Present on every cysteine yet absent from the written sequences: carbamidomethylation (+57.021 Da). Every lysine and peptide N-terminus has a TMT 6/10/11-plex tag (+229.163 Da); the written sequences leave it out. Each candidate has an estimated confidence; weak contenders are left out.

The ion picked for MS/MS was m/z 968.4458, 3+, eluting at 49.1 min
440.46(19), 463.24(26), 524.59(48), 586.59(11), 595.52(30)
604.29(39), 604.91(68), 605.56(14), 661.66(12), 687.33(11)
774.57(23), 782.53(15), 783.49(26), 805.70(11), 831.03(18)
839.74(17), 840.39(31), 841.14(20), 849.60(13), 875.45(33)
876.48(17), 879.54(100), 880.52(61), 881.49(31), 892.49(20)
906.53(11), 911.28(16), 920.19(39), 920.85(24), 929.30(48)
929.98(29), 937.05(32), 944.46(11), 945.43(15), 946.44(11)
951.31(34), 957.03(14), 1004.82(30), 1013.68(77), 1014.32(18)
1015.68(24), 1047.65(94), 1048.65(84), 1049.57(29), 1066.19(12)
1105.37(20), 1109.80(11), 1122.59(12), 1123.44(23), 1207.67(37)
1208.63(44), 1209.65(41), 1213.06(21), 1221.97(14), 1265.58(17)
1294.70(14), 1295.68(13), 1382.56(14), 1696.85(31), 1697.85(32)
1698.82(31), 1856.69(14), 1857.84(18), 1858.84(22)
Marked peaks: y6^2 at 440.46; y2 at 463.24; y8^2 at 524.59; y9^2 at 604.29; b6 at 687.33; b7 at 774.57; y5 at 782.53; b15-H2O^2 at 783.49; y13^2 at 805.70; b8 at 875.45; b8 iso1 at 876.48; y6 at 879.54; y6 iso1 at 880.52; b17-H2O^2 at 920.19; b17^2 at 929.30; b9-H2O at 944.46; b9-NH3 at 945.43; b9-NH3 iso1 at 946.44; y8 at 1047.65; b21^2 at 1105.37; b10 at 1122.59; y9 at 1207.67; b12 at 1294.70; b12 iso1 at 1295.68; b16 at 1696.85; b16 iso1 at 1697.85; b17 at 1856.69; b17 iso1 at 1857.84
Ranking:
1. GGAGNTSTSCGDSN(+0.98)SICPAPSTMSK (65%)
2. anything else (35%)
Observed mass: 2902.316 Da

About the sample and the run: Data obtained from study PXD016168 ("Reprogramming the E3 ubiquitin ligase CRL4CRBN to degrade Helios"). The origin of the sample is Homo sapiens. Experimental condition: run type: fraction series; strain: Jurkat; material: cells; health: T-cell acute lymphoblastic leukemia cell line; time: 4 hours; tmt channels: vehicle (DMSO) x3, ALV1 1 µM, ALV2 1 µM; fraction: 17. The proteins were cleaved with trypsin. These are CID spectra acquired on Orbitrap Fusion Lumos. MS2 resolution: low (0.5 m/z tolerance).